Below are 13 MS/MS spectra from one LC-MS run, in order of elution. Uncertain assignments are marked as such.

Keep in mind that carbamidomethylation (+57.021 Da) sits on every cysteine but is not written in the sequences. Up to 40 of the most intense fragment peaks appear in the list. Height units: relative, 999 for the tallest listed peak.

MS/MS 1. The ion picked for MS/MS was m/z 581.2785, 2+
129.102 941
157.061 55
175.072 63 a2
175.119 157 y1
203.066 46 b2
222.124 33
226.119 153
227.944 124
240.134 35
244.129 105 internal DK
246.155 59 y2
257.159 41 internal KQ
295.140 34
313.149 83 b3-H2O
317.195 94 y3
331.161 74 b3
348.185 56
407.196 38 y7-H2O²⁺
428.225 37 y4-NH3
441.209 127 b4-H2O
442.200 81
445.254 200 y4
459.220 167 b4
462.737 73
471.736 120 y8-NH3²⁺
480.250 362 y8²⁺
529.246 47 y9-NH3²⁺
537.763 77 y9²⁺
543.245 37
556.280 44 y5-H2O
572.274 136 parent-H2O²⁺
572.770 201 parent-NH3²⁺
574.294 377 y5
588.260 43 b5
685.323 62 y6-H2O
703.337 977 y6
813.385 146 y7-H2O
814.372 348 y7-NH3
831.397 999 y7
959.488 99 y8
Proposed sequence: SDKQEEQAAR (confident)
Observed mass: 1160.542 Da | Peptide ends: one end was not made by the enzyme

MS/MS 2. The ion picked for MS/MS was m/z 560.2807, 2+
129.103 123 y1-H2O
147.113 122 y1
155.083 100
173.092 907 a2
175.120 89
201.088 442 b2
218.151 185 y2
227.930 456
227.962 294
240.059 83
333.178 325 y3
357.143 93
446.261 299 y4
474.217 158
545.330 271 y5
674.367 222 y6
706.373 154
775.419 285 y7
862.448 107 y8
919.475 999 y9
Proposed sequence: AEGSTQ[Deamidated]VIDAK (confident)
Observed mass: 1118.547 Da

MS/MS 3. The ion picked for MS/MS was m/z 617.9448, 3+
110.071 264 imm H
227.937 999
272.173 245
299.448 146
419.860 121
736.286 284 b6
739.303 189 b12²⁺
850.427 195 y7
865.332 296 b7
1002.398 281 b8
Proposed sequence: N[Deamidated]GRYEDEHPSYQEVK (leaning)
Observed mass: 1850.813 Da

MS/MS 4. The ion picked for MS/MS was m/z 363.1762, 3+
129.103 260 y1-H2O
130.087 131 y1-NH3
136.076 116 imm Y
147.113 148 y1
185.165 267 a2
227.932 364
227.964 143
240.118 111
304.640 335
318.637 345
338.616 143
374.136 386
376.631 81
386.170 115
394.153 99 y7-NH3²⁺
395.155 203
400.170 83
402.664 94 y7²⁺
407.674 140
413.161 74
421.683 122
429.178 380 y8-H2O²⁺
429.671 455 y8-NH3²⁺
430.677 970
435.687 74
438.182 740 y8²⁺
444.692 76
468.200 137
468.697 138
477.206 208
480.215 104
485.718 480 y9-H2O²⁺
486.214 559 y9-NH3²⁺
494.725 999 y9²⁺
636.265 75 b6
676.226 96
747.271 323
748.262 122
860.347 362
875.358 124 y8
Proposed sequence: VLAGQEYAAK with a calcium ion in place of two protons (+37.947 Da) (unlocalised) (fairly confident)
Observed mass: 1086.507 Da

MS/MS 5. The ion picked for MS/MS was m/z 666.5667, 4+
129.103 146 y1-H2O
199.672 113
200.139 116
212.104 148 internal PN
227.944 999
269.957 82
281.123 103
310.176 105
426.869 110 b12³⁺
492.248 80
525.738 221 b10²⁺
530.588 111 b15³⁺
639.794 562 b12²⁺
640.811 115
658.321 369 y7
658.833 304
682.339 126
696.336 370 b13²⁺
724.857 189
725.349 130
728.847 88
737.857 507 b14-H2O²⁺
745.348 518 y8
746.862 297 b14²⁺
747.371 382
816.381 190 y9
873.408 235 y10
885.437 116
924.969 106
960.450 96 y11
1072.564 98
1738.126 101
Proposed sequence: SRSHTSEGAHLDITPNSGASGNN[Deamidated]AGPK (tentative); alternatively SRSHTSEGAHLDITPNSGASGN[Deamidated]NAGPK (tentative)
The peaks do not settle the modification site.
Observed mass: 2662.238 Da

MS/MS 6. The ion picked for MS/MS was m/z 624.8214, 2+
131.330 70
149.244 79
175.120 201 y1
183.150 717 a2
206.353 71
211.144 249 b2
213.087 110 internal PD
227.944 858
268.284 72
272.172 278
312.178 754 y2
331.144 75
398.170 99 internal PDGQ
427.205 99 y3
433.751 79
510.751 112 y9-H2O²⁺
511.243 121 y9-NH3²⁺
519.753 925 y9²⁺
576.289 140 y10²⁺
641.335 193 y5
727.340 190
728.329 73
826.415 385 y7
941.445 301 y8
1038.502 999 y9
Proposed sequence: PLPDGQTLDHR (confident)
Observed mass: 1247.628 Da | Peptide ends: one end was not made by the enzyme

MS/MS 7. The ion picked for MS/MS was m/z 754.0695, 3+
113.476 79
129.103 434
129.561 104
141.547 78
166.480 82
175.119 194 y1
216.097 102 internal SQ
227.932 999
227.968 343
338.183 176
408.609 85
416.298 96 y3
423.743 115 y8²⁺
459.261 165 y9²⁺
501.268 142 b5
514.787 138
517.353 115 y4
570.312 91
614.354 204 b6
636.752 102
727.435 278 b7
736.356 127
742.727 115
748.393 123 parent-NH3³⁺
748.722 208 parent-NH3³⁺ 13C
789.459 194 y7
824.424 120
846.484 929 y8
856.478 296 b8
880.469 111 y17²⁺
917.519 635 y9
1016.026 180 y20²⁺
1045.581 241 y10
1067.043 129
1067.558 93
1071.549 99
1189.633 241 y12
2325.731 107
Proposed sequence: KTAAELLQ[Deamidated]SQGSQAGGSQTLKR (fairly confident); alternatively KTAAELLQSQ[Deamidated]GSQAGGSQTLKR (doubtful)
The peaks do not settle the modification site.
Observed mass: 2259.187 Da

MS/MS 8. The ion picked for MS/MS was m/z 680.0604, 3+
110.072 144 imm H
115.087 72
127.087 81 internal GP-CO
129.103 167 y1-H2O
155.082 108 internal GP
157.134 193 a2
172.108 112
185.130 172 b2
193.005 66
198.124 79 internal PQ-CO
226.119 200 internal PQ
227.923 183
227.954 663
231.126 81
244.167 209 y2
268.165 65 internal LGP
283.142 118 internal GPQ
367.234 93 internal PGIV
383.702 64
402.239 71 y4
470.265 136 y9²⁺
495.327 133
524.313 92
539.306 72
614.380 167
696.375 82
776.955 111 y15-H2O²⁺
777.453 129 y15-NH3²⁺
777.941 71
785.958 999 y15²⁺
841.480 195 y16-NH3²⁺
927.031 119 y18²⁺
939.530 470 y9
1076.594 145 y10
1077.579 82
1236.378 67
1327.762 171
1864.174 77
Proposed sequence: ALGPQPGIVKHPAQQLGTPK isolated at M+1 (fairly confident)
Observed mass: 2037.159 Da (M+1 peak)

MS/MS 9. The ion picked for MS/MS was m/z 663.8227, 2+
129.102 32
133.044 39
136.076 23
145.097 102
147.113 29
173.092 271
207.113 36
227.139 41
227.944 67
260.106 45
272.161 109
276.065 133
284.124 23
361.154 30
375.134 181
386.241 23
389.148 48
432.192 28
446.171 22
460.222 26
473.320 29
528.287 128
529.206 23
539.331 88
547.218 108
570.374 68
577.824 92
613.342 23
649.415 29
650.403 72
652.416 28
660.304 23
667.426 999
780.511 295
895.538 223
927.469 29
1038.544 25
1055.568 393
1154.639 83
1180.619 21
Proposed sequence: no peptide assigned
Observed mass: 1325.631 Da

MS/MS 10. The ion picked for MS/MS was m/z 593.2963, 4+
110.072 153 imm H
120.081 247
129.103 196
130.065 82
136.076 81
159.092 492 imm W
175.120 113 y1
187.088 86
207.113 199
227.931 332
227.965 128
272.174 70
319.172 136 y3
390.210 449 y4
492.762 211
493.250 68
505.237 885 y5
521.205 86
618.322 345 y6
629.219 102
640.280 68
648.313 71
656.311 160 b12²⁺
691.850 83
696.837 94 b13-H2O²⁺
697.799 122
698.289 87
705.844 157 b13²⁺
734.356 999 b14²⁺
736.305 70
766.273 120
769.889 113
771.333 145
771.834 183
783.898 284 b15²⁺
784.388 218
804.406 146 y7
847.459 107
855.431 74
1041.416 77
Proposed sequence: VASEHSAR[Methyl]PTCTVGVWIDAGSR (doubtful); alternatively VASE[Methyl]HSARPTCTVGVWIDAGSR (doubtful)
The peaks do not settle the modification site.
Observed mass: 2369.156 Da

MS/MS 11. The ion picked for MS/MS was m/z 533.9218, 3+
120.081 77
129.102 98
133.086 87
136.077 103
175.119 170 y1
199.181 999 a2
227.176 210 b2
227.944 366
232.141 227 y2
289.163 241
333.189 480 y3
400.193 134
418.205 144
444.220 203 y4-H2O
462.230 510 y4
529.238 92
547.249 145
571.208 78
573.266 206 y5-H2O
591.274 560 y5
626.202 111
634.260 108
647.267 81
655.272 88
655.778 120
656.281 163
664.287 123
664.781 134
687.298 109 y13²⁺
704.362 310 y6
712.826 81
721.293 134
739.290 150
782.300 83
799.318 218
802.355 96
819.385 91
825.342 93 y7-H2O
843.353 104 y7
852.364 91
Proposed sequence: ILGADTSVDLEETGR, carrying an aluminium ion in place of three protons (+23.958 Da) at an undetermined site (fairly confident)
Observed mass: 1598.744 Da

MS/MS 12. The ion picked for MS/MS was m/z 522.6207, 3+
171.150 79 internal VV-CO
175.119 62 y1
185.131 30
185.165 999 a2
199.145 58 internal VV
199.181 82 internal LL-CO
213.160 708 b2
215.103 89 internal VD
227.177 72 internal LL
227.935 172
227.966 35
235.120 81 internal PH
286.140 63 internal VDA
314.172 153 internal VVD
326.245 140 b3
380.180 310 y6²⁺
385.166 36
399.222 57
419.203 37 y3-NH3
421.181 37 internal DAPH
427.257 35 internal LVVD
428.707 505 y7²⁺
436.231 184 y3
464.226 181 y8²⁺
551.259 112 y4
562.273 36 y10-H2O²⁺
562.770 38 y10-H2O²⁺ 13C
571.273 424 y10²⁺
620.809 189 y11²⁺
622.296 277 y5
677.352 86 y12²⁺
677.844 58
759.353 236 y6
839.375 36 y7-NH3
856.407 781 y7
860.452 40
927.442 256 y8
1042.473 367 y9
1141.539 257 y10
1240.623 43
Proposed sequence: VLLVVDAPHADW[Trp->Kynurenin]AR (fairly confident)
Observed mass: 1564.840 Da

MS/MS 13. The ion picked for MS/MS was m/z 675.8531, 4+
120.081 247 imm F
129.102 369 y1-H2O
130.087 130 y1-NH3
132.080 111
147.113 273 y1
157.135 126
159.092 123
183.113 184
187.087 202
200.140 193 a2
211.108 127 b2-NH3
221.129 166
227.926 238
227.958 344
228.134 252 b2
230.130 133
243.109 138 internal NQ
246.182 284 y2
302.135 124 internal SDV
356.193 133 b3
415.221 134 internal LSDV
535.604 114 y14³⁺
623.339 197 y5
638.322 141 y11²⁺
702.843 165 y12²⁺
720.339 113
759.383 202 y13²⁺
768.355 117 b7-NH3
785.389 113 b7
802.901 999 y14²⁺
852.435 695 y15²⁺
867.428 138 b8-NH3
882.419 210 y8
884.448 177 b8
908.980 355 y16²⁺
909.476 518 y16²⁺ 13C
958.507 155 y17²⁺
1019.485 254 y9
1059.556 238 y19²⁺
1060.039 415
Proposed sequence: LNQNLSDVLVSLEKQHGSN[Deamidated]TFEVK (fairly confident)
Observed mass: 2699.383 Da

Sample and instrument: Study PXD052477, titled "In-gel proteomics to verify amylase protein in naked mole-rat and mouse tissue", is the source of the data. Organisms in this study: Mus musculus and Heterocephalus glaber. Recorded for this sample: extract: in-gel tryptic digest. Proteins were cut into peptides with trypsin. Measured on Orbitrap Exploris 480 (HCD).